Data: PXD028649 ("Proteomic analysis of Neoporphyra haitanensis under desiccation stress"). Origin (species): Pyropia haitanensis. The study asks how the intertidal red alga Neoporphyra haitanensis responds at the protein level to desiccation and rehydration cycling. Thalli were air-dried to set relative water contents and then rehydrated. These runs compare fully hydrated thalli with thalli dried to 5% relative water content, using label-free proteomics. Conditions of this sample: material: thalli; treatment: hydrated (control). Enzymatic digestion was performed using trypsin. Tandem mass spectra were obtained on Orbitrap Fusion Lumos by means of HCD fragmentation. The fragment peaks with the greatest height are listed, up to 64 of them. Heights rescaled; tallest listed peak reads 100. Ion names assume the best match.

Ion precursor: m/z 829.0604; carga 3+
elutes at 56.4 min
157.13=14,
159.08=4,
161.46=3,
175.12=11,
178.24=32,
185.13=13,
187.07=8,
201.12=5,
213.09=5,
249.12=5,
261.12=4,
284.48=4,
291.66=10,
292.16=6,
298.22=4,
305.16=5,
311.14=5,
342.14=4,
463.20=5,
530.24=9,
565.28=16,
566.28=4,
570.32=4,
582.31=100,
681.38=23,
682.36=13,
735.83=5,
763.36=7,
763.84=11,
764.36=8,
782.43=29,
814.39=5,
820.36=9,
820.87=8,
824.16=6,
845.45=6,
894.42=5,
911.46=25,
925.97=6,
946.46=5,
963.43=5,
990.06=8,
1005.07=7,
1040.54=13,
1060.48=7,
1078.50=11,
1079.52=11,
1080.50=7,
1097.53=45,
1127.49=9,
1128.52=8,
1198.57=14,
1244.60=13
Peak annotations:
y1 +R	175.12
y4 +PYF	582.31
y4 2+	291.66
y5 +V	681.38
y6 +T	782.43
y7 +E	911.46
y9 +GE	1097.53
y10 +F	1244.60
b2 +AI	185.13
b6	570.32
b10	1078.50
y2-NH3	305.16
y4-NH3	565.28
y7-NH3	894.42
y9-H2O	1079.52
y9-NH3	1080.50
y20-H2O 2+	1198.57
b9-NH3	946.46
b10-H2O	1060.48
a2	157.13
int SA	159.08
int GE	187.07
int TV	201.12
int PY	261.12
Ranking:
* AILNSAEYTDYFGEETVPYFR, 99%
Modifications: none; Formula: C115H161N25O37; Calculated monoisotopic mass: 2484.1485 Da; Precursor error: +4.4 ppm; Matched intensity: 64%